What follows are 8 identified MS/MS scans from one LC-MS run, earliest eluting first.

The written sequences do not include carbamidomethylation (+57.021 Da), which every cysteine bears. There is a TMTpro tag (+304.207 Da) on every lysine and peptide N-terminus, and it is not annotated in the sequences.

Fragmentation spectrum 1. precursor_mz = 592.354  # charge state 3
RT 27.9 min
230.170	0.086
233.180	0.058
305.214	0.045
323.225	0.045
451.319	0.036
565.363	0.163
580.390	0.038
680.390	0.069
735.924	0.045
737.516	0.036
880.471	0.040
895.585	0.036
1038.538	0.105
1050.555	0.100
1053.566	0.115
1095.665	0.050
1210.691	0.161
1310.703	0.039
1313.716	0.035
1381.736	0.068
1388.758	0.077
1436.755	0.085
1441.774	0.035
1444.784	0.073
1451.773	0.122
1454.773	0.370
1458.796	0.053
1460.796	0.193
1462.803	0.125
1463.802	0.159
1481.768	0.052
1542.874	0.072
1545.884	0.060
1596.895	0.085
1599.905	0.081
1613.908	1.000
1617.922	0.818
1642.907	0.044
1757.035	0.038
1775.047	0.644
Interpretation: KGTAEDGGK (confidence 0.90)
Formula: C58[13C]21H134N14[15N]6O24 | Calculated mass: 1774.0406 Da | Observed mass: 1774.040 Da | Order taken from the database: G2-T3, A4-E5
Explained peaks:
230.170	0.086 unknown
233.180	0.058 unknown
305.214	0.045 tag ion
323.225	0.045 unknown
451.319	0.036 y1+
565.363	0.163 y3+
580.390	0.038 unknown
680.390	0.069 y4+
735.924	0.045 unknown
737.516	0.036 b1+
880.471	0.040 y6+
895.585	0.036 b3+
1038.538	0.105 y8+
1050.555	0.100 unknown
1053.566	0.115 unknown
1095.665	0.050 b5+
1210.691	0.161 b6+
1310.703	0.039 unknown
1313.716	0.035 unknown
1381.736	0.068 unknown
1388.758	0.077 unknown
1436.755	0.085 unknown
1441.774	0.035 unknown
1444.784	0.073 unknown
1451.773	0.122 unknown
1454.773	0.370 unknown
1458.796	0.053 unknown
1460.796	0.193 unknown
1462.803	0.125 unknown
1463.802	0.159 unknown
1481.768	0.052 unknown
1542.874	0.072 unknown
1545.884	0.060 unknown
1596.895	0.085 unknown
1599.905	0.081 unknown
1613.908	1.000 unknown
1617.922	0.818 unknown
1642.907	0.044 unknown
1757.035	0.038 unknown
1775.047	0.644 prec+

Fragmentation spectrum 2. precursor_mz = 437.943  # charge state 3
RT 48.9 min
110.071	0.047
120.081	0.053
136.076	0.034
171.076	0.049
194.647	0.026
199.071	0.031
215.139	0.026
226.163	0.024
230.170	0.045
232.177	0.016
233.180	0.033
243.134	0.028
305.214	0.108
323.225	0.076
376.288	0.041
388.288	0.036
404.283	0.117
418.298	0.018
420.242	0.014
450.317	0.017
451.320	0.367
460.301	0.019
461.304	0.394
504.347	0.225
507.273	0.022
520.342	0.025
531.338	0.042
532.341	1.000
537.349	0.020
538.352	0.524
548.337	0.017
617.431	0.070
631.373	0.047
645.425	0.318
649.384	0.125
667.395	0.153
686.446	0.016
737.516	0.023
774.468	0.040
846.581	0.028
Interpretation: VGALESK (confidence 0.99)
Formula: C46[13C]14H104N10[15N]4O17 | Calculated mass: 1310.8055 Da | Observed mass: 1310.807 Da | Order taken from the database: none
Explained peaks:
110.071	0.047 unknown
120.081	0.053 unknown
136.076	0.034 unknown
171.076	0.049 unknown
194.647	0.026 unknown
199.071	0.031 unknown
215.139	0.026 internal LE-CO
226.163	0.024 y1++
230.170	0.045 unknown
232.177	0.016 unknown
233.180	0.033 unknown
243.134	0.028 internal LE
305.214	0.108 tag ion
323.225	0.076 unknown
376.288	0.041 a1+
388.288	0.036 unknown
404.283	0.117 b1+
418.298	0.018 unknown
420.242	0.014 unknown
450.317	0.017 unknown
451.320	0.367 y1+
460.301	0.019 unknown
461.304	0.394 b2+
504.347	0.225 a3+
507.273	0.022 unknown
520.342	0.025 y2-H2O+
531.338	0.042 unknown
532.341	1.000 b3+
537.349	0.020 unknown
538.352	0.524 y2+
548.337	0.017 unknown
617.431	0.070 a4+
631.373	0.047 unknown
645.425	0.318 b4+
649.384	0.125 y3-H2O+
667.395	0.153 y3+
686.446	0.016 unknown
737.516	0.023 unknown
774.468	0.040 b5+
846.581	0.028 unknown

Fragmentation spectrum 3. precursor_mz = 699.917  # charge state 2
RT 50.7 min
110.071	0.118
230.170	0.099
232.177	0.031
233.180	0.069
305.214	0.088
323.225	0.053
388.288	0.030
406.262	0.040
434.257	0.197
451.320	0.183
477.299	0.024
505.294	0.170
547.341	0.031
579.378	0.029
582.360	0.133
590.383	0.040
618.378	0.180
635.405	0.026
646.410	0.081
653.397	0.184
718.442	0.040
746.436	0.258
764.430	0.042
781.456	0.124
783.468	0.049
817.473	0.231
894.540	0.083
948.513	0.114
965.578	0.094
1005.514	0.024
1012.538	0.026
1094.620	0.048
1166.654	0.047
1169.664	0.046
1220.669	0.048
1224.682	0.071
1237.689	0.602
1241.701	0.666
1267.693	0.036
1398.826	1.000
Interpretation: EALQAMK (confidence 0.99)
Formula: C49[13C]14H109N11[15N]4O17S | Calculated mass: 1397.8198 Da | Observed mass: 1397.819 Da | Order taken from the database: none
Explained peaks:
110.071	0.118 unknown
230.170	0.099 unknown
232.177	0.031 unknown
233.180	0.069 unknown
305.214	0.088 tag ion
323.225	0.053 unknown
388.288	0.030 unknown
406.262	0.040 a1+
434.257	0.197 b1+
451.320	0.183 y1+
477.299	0.024 a2+
505.294	0.170 b2+
547.341	0.031 unknown
579.378	0.029 unknown
582.360	0.133 y2+
590.383	0.040 a3+
618.378	0.180 b3+
635.405	0.026 unknown
646.410	0.081 unknown
653.397	0.184 y3+
718.442	0.040 a4+
746.436	0.258 b4+
764.430	0.042 y4-NH3+
781.456	0.124 y4+
783.468	0.049 unknown
817.473	0.231 b5+
894.540	0.083 y5+
948.513	0.114 b6+
965.578	0.094 y6+
1005.514	0.024 unknown
1012.538	0.026 unknown
1094.620	0.048 unknown
1166.654	0.047 unknown
1169.664	0.046 unknown
1220.669	0.048 unknown
1224.682	0.071 unknown
1237.689	0.602 unknown
1241.701	0.666 unknown
1267.693	0.036 unknown
1398.826	1.000 prec+

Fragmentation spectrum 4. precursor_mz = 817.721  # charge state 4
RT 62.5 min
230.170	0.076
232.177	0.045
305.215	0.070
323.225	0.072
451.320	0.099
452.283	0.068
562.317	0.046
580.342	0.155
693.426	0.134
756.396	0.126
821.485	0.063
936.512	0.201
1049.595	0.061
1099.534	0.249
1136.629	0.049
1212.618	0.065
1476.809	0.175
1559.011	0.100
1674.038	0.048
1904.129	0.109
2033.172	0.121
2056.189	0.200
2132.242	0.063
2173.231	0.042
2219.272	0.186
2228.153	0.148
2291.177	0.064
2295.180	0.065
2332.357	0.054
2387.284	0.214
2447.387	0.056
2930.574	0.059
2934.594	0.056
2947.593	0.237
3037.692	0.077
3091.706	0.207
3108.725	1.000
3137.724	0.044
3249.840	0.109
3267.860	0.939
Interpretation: FQIQDISVETEDNKEKK (confidence 0.99)
Formula: C120[13C]28H243N27[15N]8O45 | Calculated mass: 3266.8504 Da | Observed mass: 3266.855 Da | Order taken from the database: T10-E11, N13-K16
Explained peaks:
230.170	0.076 unknown
232.177	0.045 unknown
305.215	0.070 tag ion
323.225	0.072 unknown
451.320	0.099 y1+
452.283	0.068 b1+
562.317	0.046 unknown
580.342	0.155 b2+
693.426	0.134 b3+
756.396	0.126 unknown
821.485	0.063 b4+
936.512	0.201 b5+
1049.595	0.061 b6+
1099.534	0.249 unknown
1136.629	0.049 b7+
1212.618	0.065 unknown
1476.809	0.175 unknown
1559.011	0.100 y5+
1674.038	0.048 y6+
1904.129	0.109 y8+
2033.172	0.121 y9+
2056.189	0.200 unknown
2132.242	0.063 y10+
2173.231	0.042 unknown
2219.272	0.186 y11+
2228.153	0.148 unknown
2291.177	0.064 unknown
2295.180	0.065 unknown
2332.357	0.054 y12+
2387.284	0.214 unknown
2447.387	0.056 y13+
2930.574	0.059 unknown
2934.594	0.056 unknown
2947.593	0.237 unknown
3037.692	0.077 unknown
3091.706	0.207 unknown
3108.725	1.000 unknown
3137.724	0.044 unknown
3249.840	0.109 unknown
3267.860	0.939 prec+

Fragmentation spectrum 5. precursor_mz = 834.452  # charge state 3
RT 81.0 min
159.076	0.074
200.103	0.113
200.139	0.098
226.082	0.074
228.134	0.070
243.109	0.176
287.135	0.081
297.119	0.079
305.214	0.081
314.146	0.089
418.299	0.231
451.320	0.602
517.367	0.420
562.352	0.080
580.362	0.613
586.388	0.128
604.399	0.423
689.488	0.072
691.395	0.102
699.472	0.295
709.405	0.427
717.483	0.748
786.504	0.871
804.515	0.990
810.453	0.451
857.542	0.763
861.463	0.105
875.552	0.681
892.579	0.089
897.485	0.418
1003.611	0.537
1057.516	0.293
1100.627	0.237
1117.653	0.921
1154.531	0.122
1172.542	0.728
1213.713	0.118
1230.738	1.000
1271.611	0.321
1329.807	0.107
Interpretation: LVSLSAQNLVDCSTEEK (confidence 0.99)
Formula: C94[13C]14H183N23[15N]4O37S | Calculated mass: 2500.3340 Da | Observed mass: 2500.334 Da | Order taken from the database: none
Explained peaks:
159.076	0.074 internal SA
200.103	0.113 internal AQ
200.139	0.098 internal NL-CO
226.082	0.074 unknown
228.134	0.070 internal NL
243.109	0.176 internal QN
287.135	0.081 internal SAQ
297.119	0.079 unknown
305.214	0.081 tag ion
314.146	0.089 internal AQN
418.299	0.231 b1+
451.320	0.602 y1+
517.367	0.420 b2+
562.352	0.080 y2-H2O+
580.362	0.613 y2+
586.388	0.128 b3-H2O+
604.399	0.423 b3+
689.488	0.072 a4+
691.395	0.102 y3-H2O+
699.472	0.295 b4-H2O+
709.405	0.427 y3+
717.483	0.748 b4+
786.504	0.871 b5-H2O+
804.515	0.990 b5+
810.453	0.451 y4+
857.542	0.763 b6-H2O+
861.463	0.105 unknown
875.552	0.681 b6+
892.579	0.089 unknown
897.485	0.418 y5+
1003.611	0.537 b7+
1057.516	0.293 y6+
1100.627	0.237 b8-NH3+
1117.653	0.921 b8+
1154.531	0.122 y7-H2O+
1172.542	0.728 y7+
1213.713	0.118 b9-NH3+
1230.738	1.000 b9+
1271.611	0.321 y8+
1329.807	0.107 b10+

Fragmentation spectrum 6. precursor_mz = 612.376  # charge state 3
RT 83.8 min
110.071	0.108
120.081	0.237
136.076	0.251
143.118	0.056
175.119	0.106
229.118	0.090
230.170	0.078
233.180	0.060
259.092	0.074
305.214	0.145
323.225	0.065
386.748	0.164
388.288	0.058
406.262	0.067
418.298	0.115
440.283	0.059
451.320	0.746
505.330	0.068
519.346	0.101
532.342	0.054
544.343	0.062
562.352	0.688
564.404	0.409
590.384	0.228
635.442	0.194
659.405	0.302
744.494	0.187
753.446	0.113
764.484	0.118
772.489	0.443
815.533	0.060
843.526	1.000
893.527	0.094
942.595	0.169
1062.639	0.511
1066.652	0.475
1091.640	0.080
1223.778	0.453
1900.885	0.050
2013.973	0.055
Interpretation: LSGPLAVEEALK (confidence 0.99)
Formula: C71[13C]14H145N15[15N]4O24 | Calculated mass: 1834.1061 Da | Observed mass: 1834.106 Da | Order taken from the database: none
Explained peaks:
110.071	0.108 unknown
120.081	0.237 unknown
136.076	0.251 unknown
143.118	0.056 unknown
175.119	0.106 unknown
229.118	0.090 internal VE
230.170	0.078 unknown
233.180	0.060 unknown
259.092	0.074 internal EE
305.214	0.145 tag ion
323.225	0.065 unknown
386.748	0.164 unknown
388.288	0.058 unknown
406.262	0.067 unknown
418.298	0.115 b1+
440.283	0.059 unknown
451.320	0.746 y1+
505.330	0.068 b2+
519.346	0.101 unknown
532.342	0.054 unknown
544.343	0.062 b3-H2O+
562.352	0.688 b3+
564.404	0.409 y2+
590.384	0.228 unknown
635.442	0.194 y3+
659.405	0.302 b4+
744.494	0.187 a5+
753.446	0.113 unknown
764.484	0.118 y4+
772.489	0.443 b5+
815.533	0.060 a6+
843.526	1.000 b6+
893.527	0.094 y5+
942.595	0.169 b7+
1062.639	0.511 unknown
1066.652	0.475 unknown
1091.640	0.080 unknown
1223.778	0.453 unknown
1900.885	0.050 unknown
2013.973	0.055 unknown

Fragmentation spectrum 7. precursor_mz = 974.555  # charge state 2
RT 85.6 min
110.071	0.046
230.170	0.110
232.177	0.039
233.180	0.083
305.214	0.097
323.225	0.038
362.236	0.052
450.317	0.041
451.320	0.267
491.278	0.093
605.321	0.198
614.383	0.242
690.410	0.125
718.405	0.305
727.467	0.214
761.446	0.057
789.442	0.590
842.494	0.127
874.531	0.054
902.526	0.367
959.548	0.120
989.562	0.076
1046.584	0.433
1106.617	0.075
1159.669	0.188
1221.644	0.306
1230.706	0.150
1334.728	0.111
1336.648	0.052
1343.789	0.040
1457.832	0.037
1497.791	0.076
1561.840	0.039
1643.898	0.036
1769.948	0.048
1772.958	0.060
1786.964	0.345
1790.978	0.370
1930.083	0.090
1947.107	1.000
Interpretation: GENLAIGFDIYK (confidence 0.99)
Formula: C78[13C]14H144N16[15N]4O25 | Calculated mass: 1947.0963 Da | Observed mass: 1947.095 Da | Order taken from the database: none
Explained peaks:
110.071	0.046 unknown
230.170	0.110 unknown
232.177	0.039 unknown
233.180	0.083 unknown
305.214	0.097 tag ion
323.225	0.038 unknown
362.236	0.052 b1+
450.317	0.041 unknown
451.320	0.267 y1+
491.278	0.093 b2+
605.321	0.198 b3+
614.383	0.242 y2+
690.410	0.125 a4+
718.405	0.305 b4+
727.467	0.214 y3+
761.446	0.057 a5+
789.442	0.590 b5+
842.494	0.127 y4+
874.531	0.054 a6+
902.526	0.367 b6+
959.548	0.120 b7+
989.562	0.076 y5+
1046.584	0.433 y6+
1106.617	0.075 b8+
1159.669	0.188 y7+
1221.644	0.306 b9+
1230.706	0.150 y8+
1334.728	0.111 b10+
1336.648	0.052 unknown
1343.789	0.040 y9+
1457.832	0.037 y10+
1497.791	0.076 b11+
1561.840	0.039 unknown
1643.898	0.036 unknown
1769.948	0.048 unknown
1772.958	0.060 unknown
1786.964	0.345 unknown
1790.978	0.370 unknown
1930.083	0.090 unknown
1947.107	1.000 unknown

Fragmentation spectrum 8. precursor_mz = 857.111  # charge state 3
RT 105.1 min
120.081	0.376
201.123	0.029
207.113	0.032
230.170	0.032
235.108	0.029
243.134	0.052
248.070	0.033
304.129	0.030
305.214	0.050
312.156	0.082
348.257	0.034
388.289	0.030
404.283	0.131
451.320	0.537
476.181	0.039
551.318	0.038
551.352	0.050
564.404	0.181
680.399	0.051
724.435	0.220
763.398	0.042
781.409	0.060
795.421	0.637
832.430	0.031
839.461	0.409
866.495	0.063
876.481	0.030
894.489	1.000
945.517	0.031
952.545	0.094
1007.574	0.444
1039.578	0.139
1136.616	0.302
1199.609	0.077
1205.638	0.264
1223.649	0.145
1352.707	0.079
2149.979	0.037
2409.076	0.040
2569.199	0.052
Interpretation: VFEDVLESFCSIDCIK (confidence 0.99)
Formula: C102[13C]14H183N21[15N]4O35S2 | Calculated mass: 2568.3101 Da | Observed mass: 2568.311 Da | Order taken from the database: none
Explained peaks:
120.081	0.376 Imm-F
201.123	0.029 internal SI
207.113	0.032 internal SF-CO
230.170	0.032 unknown
235.108	0.029 internal SF
243.134	0.052 internal LE
248.070	0.033 internal CS
304.129	0.030 unknown
305.214	0.050 tag ion
312.156	0.082 unknown
348.257	0.034 unknown
388.289	0.030 unknown
404.283	0.131 b1+
451.320	0.537 y1+
476.181	0.039 internal CSID
551.318	0.038 unknown
551.352	0.050 b2+
564.404	0.181 y2+
680.399	0.051 b3+
724.435	0.220 y3+
763.398	0.042 unknown
781.409	0.060 unknown
795.421	0.637 b4+
832.430	0.031 unknown
839.461	0.409 y4+
866.495	0.063 a5+
876.481	0.030 b5-H2O+
894.489	1.000 b5+
945.517	0.031 unknown
952.545	0.094 y5+
1007.574	0.444 b6+
1039.578	0.139 y6+
1136.616	0.302 b7+
1199.609	0.077 y7+
1205.638	0.264 b8-H2O+
1223.649	0.145 b8+
1352.707	0.079 b9-H2O+
2149.979	0.037 unknown
2409.076	0.040 unknown
2569.199	0.052 unknown

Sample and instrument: Taxon: Rattus norvegicus. Recorded for this sample: material: hippocampus; time: aged (70 weeks old at start); tmt mix: ethanol gavage and water gavage rats; fraction: 6. enzyme=trypsin. The spectra were recorded on Q Exactive HF.